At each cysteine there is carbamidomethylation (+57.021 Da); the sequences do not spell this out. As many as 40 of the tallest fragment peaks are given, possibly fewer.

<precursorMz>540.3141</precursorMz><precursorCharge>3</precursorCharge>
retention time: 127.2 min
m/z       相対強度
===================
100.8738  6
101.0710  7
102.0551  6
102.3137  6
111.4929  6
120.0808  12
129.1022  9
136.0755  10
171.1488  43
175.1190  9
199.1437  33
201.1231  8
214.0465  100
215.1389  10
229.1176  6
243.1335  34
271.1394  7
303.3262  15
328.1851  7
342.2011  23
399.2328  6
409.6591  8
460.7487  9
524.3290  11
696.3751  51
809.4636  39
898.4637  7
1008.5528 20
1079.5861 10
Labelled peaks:
ion	m/z
Imm-Q	101.0710
Imm-E	102.0551
a2	171.1488
y1	175.1190
b2	199.1437
internal EV-CO	201.1231
internal LE-CO	215.1389
internal EV	229.1176
internal LE	243.1335
internal AAQ	271.1394
internal VLE	342.2011
y8-NH3^2	460.7487
y4	524.3290
y6	696.3751
y7	809.4636
y9	1008.5528
y10	1079.5861
Proposed peptide: VVLEVAAQIGDHIVR, probability 99%
From protein: ATP synthase subunit beta (atpD, B9L7Y7)
Observed mass: 1617.920 Da

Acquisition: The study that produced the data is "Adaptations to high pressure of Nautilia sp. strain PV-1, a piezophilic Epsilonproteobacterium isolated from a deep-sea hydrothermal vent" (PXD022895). Origin (species): Nautilia sp. PV-1. Sample conditions: strain: PV-1; material: cells; genome: NZ_CP026530. Digestion of the proteins employed trypsin. The instrument in this experiment was Q Exactive HF.